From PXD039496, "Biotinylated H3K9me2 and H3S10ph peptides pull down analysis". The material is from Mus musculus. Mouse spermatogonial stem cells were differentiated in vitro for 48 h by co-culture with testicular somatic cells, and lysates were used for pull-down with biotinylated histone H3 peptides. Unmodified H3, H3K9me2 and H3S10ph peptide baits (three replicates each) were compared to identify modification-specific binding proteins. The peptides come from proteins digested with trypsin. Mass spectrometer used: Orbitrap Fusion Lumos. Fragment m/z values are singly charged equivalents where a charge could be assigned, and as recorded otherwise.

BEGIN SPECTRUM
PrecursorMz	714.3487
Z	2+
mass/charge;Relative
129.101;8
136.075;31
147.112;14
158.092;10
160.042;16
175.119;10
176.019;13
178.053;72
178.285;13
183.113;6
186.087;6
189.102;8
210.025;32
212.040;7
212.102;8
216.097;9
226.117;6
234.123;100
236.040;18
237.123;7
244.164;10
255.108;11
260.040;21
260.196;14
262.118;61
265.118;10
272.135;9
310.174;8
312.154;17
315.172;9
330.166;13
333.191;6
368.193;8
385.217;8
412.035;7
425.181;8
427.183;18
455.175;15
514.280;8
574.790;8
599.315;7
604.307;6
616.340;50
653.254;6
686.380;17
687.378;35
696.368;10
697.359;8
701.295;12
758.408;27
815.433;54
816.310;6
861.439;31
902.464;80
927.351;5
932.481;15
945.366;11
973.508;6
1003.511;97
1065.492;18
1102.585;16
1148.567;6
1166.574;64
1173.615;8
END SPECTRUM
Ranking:
1) (cam)-GFYTSGAAPSVSAR	70%
Neutral mass: 1426.683 Da
Explained peaks:
136.075,imm. Y
158.092,y1-NH3
175.119,y1
216.097,int SGA
234.123,a2
237.123,int YT-CO
262.118,b2
265.118,int YT
315.172,y3-H2O
333.191,y3
425.181,b3
574.790,y12-H2O++
599.315,y6-NH3
616.340,y6
687.378,y7
758.408,y8
815.433,y9
902.464,y10
1003.511,y11
1148.567,y12-H2O
1166.574,y12